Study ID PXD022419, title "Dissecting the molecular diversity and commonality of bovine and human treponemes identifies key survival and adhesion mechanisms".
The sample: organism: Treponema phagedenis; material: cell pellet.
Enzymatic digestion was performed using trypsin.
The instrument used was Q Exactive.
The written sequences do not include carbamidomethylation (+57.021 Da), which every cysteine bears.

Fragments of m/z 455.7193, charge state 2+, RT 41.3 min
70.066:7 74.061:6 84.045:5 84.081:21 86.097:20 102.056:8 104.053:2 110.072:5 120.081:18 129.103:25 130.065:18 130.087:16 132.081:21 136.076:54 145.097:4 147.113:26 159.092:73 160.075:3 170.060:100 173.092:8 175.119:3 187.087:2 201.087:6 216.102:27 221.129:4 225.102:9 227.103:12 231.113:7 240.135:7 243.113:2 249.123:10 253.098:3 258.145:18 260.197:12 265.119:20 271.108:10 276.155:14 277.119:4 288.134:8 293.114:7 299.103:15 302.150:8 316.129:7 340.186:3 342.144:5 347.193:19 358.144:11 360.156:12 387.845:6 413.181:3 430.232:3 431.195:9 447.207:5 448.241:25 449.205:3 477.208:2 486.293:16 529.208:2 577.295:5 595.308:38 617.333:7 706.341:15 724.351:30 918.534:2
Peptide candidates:
- WEFTAEK	99%
Molecular formula: C43H59N9O13
Matched intensity: 44%
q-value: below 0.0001
Residues the ladder does not order: none
Interpreted peaks: 159.092 [imm. W], 595.308 [y5], 724.351 [y6], 147.113 [y1], 448.241 [y4], 129.103 [y1-H2O], 84.081 [imm. K-NH3], 347.193 [y3], 120.081 [imm. F], 258.145 [y2-H2O], 130.087 [y1-NH3], 706.341 [y6-H2O], 276.155 [y2], 102.056 [imm. E], 288.134 [a2], 316.129 [b2], 74.061 [imm. T], 84.045 [imm. E-H2O], 447.207 [precursor-NH3^2], 577.295 [y5-H2O], 449.205 [internal EFTA], 430.232 [y4-H2O]